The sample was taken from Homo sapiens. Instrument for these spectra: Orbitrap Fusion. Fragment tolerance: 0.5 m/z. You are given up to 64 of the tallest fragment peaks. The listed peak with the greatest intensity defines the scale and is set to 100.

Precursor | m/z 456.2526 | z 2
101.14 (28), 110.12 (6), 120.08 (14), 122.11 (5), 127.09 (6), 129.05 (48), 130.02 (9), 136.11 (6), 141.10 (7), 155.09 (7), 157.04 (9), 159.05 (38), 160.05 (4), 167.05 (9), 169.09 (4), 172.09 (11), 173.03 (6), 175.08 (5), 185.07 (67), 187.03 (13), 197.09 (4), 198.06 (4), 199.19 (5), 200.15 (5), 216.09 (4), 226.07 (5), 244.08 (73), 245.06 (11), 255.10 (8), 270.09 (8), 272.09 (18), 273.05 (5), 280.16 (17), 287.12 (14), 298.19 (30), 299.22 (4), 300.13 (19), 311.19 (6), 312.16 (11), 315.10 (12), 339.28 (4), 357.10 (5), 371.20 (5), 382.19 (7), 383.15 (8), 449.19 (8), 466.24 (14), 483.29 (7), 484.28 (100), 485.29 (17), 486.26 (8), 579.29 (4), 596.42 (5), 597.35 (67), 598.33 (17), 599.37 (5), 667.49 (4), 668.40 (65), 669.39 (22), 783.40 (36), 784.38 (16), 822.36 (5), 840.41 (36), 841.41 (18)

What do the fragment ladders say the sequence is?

The precursor ion (m/z 456.2526, charge 2+) has a neutral mass of 910.491 Da.

y ions read from the C-terminal end; the starting point is water plus a proton (19.018):
y? 185.07: +166.05 = an unread stretch
y? 298.19: +113.12 = L/I
y? 484.28: +186.09 = W
y? 597.35: +113.07 = L/I
y? 668.40: +71.05 = A
y? 783.40: +115.00 = D
y? 840.41: +57.01 = G
Beyond the last y ion, up to the whole peptide (MH+): 71.09 = A

Take a proton (1.007) as the start and read the b series from the N-terminus:
b? 129.05: +128.04 = a gap that fits K/Q, or A + G (order open)
b? 244.08: +115.03 = D
b? 315.10: +71.02 = A

Combined: AGDALWL{166.05}. These steps give only the mass of each gap. Any L could be I.

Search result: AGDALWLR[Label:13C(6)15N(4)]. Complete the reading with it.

166.05 = R[Label:13C(6)15N(4)] (calculated 166.109)
Peptide mass: 910.490 Da (calculated).

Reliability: confident, 99%
Peak identities: 101.14 = a2+, 129.05 = b2+, 159.05 = immonium W, 167.05 = y1-H2O+, 185.07 = y1+, 216.09 = a3+, 226.07 = b3-H2O+, 244.08 = b3+, 280.16 = y2-H2O+, 287.12 = a4+, 298.19 = y2+, 315.10 = b4+, 383.15 = y6-H2O++, 466.24 = y3-H2O+, 484.28 = y3+, 485.29 = y3+ iso1, 579.29 = y4-H2O+, 597.35 = y4+, 598.33 = y4+ iso1, 668.40 = y5+, 669.39 = y5+ iso1, 783.40 = y6+, 784.38 = y6+ iso1, 822.36 = y7-H2O+, 840.41 = y7+, 841.41 = y7+ iso1